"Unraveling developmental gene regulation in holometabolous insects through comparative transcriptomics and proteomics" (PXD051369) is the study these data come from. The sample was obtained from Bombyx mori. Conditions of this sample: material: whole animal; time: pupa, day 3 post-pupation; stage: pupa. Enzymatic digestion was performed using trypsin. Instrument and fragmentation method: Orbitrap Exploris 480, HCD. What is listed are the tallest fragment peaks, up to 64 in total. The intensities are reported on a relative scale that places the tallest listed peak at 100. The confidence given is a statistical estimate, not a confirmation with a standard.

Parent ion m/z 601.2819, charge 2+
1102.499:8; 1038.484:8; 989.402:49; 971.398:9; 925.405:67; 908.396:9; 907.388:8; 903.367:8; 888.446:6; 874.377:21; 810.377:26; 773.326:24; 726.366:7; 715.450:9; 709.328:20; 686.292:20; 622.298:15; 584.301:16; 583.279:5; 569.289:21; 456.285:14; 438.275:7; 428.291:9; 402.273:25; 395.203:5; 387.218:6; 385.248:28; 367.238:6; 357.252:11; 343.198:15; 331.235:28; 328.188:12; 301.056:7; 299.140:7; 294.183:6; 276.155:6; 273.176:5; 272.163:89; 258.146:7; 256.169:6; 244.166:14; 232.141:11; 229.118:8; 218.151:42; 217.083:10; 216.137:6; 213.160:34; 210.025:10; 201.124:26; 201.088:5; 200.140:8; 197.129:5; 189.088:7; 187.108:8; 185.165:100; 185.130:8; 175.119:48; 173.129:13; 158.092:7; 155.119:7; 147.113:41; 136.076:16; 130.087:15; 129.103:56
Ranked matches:
- VLDTSGSM(ox)YGR	99%
Modifications: oxidation on M8; Elemental formula: C49H80N14O19S; Calculated mass: 1200.5445 Da; Intensity explained: 42%; Cleavages seen: 7 of 10; Peptide ends: one end was not made by the enzyme; Residues the ladder does not order: V1-L2, G6-M8
Peaks accounted for:
- imm Y, 136.076
- y1-NH3, 158.092
- y1, 175.119
- a2, 185.165
- b2, 213.160
- y2, 232.141
- b3, 328.188
- y3, 395.203
- y6-CH4SO, 622.298
- y6, 686.292
- y7-CH4SO, 709.328
- y7, 773.326
- y8-CH4SO, 810.377
- y8, 874.377
- y9-CH4SO, 925.405
- y9-H2O, 971.398
- y9, 989.402
- y10-CH4SO, 1038.484